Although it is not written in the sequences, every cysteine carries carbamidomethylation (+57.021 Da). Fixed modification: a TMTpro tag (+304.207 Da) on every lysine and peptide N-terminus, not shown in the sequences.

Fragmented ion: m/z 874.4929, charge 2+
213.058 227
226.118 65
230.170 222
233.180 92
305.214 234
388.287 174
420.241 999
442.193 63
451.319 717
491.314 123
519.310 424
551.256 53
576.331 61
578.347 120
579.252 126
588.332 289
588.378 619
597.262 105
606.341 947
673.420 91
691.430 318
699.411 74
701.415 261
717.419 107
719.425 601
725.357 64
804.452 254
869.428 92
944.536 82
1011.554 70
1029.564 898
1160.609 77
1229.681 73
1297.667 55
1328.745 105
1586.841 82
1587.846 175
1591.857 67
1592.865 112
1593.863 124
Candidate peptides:
1. DVSLPQSEHK	firm
PTMs: only the fixed ones
Chemical formula: C64[13C]14H128N16[15N]4O24
Error: -2.8 ppm
Matched intensity: 82%
Backbone bonds with an ion: 8 of 9
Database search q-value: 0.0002
Precursor neutral mass: 1746.971 Da
Order taken from the database: P5-Q6
Peak labels:
213.058 227 ?
226.118 65 int PQ
230.170 222 ?
233.180 92 ?
305.214 234 whole tag
388.287 174 ?
420.241 999 b1
442.193 63 int PQSE
451.319 717 y1
491.314 123 a2
519.310 424 b2
551.256 53 ?
576.331 61 ?
578.347 120 a3
579.252 126 int PQSEH
588.332 289 b3-H2O
588.378 619 y2
597.262 105 ?
606.341 947 b3
673.420 91 ?
691.430 318 a4
699.411 74 y3-H2O
701.415 261 b4-H2O
717.419 107 y3
719.425 601 b4
725.357 64 ?
804.452 254 y4
869.428 92 ?
944.536 82 b6
1011.554 70 y6-H2O
1029.564 898 y6
1160.609 77 b8
1229.681 73 y8
1297.667 55 b9
1328.745 105 y9
1586.841 82 ?
1587.846 175 ?
1591.857 67 ?
1592.865 112 ?
1593.863 124 ?

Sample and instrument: Material from Rattus norvegicus was analysed. Conditions of this sample: material: whole brain. Cleavage enzyme: trypsin. The peptide ions were fragmented by HCD; the mass spectrometer was Orbitrap Fusion.